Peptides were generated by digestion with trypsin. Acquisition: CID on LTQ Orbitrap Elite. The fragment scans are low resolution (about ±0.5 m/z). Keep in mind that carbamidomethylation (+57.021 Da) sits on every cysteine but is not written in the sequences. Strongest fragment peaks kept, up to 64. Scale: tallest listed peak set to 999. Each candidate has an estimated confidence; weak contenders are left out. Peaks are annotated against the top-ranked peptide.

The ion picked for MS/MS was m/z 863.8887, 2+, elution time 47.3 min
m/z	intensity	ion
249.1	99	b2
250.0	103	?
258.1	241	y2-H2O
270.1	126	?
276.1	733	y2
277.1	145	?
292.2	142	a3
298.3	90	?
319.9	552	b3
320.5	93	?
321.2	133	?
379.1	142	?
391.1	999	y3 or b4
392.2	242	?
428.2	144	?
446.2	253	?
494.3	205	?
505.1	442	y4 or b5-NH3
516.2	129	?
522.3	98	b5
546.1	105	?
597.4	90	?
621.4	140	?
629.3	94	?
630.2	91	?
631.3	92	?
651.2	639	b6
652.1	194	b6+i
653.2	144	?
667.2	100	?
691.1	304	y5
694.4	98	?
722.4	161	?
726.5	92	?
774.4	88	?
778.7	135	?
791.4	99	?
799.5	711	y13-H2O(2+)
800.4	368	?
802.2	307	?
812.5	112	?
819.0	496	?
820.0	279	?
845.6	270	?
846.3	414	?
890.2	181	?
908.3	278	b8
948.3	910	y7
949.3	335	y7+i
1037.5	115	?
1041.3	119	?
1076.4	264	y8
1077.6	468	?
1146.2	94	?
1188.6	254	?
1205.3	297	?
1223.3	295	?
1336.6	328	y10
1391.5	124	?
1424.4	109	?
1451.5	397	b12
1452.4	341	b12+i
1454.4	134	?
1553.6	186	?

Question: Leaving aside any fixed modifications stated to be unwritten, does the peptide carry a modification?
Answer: Yes. Modification list: cyclisation to pyroglutamate on the N-terminus.

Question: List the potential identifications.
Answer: [-17.0265]-QHAAMEKEQWNDTR - 0.99

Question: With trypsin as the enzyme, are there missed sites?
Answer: 1 found, after K7.

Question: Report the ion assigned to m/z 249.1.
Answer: The ion observed at m/z 249.1 is b2. It represents the first 2 residues (QH), charge 1+.